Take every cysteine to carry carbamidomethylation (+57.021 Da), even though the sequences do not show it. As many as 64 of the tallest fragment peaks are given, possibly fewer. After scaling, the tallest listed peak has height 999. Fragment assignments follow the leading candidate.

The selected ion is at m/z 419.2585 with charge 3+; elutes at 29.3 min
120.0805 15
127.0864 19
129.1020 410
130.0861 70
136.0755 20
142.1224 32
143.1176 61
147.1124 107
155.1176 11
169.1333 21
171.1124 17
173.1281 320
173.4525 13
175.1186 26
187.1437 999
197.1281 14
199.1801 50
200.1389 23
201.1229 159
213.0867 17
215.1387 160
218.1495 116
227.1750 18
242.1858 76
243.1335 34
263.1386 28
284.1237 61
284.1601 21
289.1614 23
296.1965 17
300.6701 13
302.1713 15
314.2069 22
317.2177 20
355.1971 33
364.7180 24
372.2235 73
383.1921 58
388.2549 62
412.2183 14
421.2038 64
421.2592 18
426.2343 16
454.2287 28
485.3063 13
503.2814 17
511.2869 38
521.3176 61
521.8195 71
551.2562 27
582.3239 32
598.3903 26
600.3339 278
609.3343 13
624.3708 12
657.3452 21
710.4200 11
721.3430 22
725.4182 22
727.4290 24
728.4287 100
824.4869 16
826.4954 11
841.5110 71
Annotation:
147.11 → y1 +K
218.15 → y2 +A
317.22 → y3 +V
388.25 → y4 +A
503.28 → y5 +D
600.33 → y6 +P
300.67 → y6++
728.43 → y7 +K
364.72 → y7++
841.51 → y8 +I
421.26 → y8++
521.32 → y10++ +SI
215.14 → b2 +TL
302.17 → b3 +S
129.10 → y1-H2O
130.09 → y1-NH3
200.14 → y2-H2O
201.12 → y2-NH3
582.32 → y6-H2O
710.42 → y7-H2O
824.49 → y8-NH3
197.13 → b2-H2O
284.16 → b3-H2O
187.14 → a2
143.12 → internal AV-CO
171.11 → internal AV
199.18 → internal II-CO
213.09 → internal PD
227.18 → internal II
242.19 → internal IK
284.12 → internal PDA
296.20 → internal LSI-H2O
314.21 → internal LSI
383.19 → internal PDAV
412.22 → internal KPDA
454.23 → internal PDAVA
521.82 → y10++ 13C
Peptide candidates: {"TLSIIKPDAVAK": "99%"}
Modifications: none; Formula: C57H102N14O17; Theoretical neutral mass: 1254.7547 Da; Precursor error: -0.8 ppm; Share of listed intensity explained: 77%; Bond coverage: 10 of 11; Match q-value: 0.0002; Neutral mass: 1254.754 Da

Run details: Digestion was done with trypsin. Instrument: Orbitrap Fusion; fragmentation: HCD.